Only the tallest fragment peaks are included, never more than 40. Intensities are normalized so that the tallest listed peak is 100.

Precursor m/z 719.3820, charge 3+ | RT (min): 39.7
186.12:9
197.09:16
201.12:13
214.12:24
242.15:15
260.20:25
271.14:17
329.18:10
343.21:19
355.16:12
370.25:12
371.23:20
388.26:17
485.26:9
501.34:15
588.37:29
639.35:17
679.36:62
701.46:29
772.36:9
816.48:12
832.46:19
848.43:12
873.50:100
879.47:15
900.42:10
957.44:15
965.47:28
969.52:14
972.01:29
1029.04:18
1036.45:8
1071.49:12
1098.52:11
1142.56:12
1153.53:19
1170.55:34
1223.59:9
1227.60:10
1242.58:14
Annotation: 186.12 a2, 197.09 b2-NH3, 201.12 internal TV, 214.12 b2, 242.15 internal LQ, 260.20 y2, 271.14 b3, 329.18 internal QTV, 370.25 y3-H2O, 371.23 y3-NH3, 388.26 y3, 501.34 y4, 588.37 y5, 701.46 y6, 816.48 y7, 873.50 y8, 879.47 y16++, 972.01 y18++, 1029.04 y19++, 1142.56 a11, 1153.53 b11-NH3, 1170.55 b11
Candidates, best first:
* VNGQTVRDENGIGDLSLQLK | 0.99
Calculated monoisotopic mass: 2155.1233 Da
Intensity explained: 63%
Bond coverage: 12 of 19
Protein match: Transporter (CT1745, Q8KBP0)
Residues: 95-114
Precursor neutral mass: 2155.124 Da

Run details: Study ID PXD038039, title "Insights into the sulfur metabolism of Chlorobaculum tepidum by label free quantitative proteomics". The biological source of the sample is Chlorobaculum tepidum TLS. Experimental condition: material: extracellular sulfur globules; time: 40 hours post incubation. enzyme=trypsin. Precursors were fragmented using HCD.